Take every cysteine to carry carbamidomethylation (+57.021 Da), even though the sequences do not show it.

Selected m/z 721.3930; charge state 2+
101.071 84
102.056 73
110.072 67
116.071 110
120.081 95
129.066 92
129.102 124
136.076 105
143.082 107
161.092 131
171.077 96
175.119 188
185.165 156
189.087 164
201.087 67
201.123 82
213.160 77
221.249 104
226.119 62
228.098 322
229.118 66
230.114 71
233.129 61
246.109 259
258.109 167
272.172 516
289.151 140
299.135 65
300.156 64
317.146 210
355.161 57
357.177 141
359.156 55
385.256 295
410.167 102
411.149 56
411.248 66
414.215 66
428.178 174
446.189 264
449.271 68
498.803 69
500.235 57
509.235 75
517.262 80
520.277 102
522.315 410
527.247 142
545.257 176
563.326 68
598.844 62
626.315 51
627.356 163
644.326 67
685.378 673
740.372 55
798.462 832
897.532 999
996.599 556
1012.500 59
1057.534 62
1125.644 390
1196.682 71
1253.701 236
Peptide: STGAEVVLYHLPR
Confidence: 99%
Modified residues: none; Error: -0.7 ppm; Bond coverage: 11 of 12; Organism: Homo sapiens; Precursor neutral mass: 1440.771 Da; Order not fixed by the main ion series: S1-T2
Peak assignments: [(101.071, "internal-GA-CO"), (102.056, "immonium E"), (110.072, "immonium H"), (129.066, "internal-GA"), (136.076, "immonium Y"), (161.092, "a_2"), (171.077, "b_2-H2O"), (175.119, "y_1"), (185.165, "internal-VL-CO"), (189.087, "b_2"), (201.087, "internal-AE"), (201.123, "internal-EV-CO"), (213.160, "internal-VL"), (228.098, "b_3-H2O"), (229.118, "internal-EV"), (230.114, "internal-TGA"), (246.109, "b_3"), (258.109, "internal-GAE"), (272.172, "y_2"), (289.151, "a_4"), (299.135, "b_4-H2O"), (300.156, "internal-AEV"), (317.146, "b_4"), (357.177, "internal-GAEV"), (359.156, "internal-TGAE"), (385.256, "y_3"), (414.215, "internal-LYH"), (428.178, "b_5-H2O"), (446.189, "b_5"), (449.271, "y_7++"), (498.803, "y_8++"), (517.262, "a_6"), (522.315, "y_4"), (527.247, "b_6-H2O"), (545.257, "b_6"), (563.326, "y_9++"), (598.844, "y_10++"), (626.315, "b_7-H2O"), (627.356, "y_11++"), (644.326, "b_7"), (685.378, "y_5"), (798.462, "y_6"), (897.532, "y_7"), (996.599, "y_8"), (1057.534, "b_10"), (1125.644, "y_9"), (1196.682, "y_10"), (1253.701, "y_11")]

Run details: Source organism: Homo sapiens. Conditions of this sample: material: bladder tissue; method: LC-MS/MS, Q Exactive HF. Frag. method: HCD.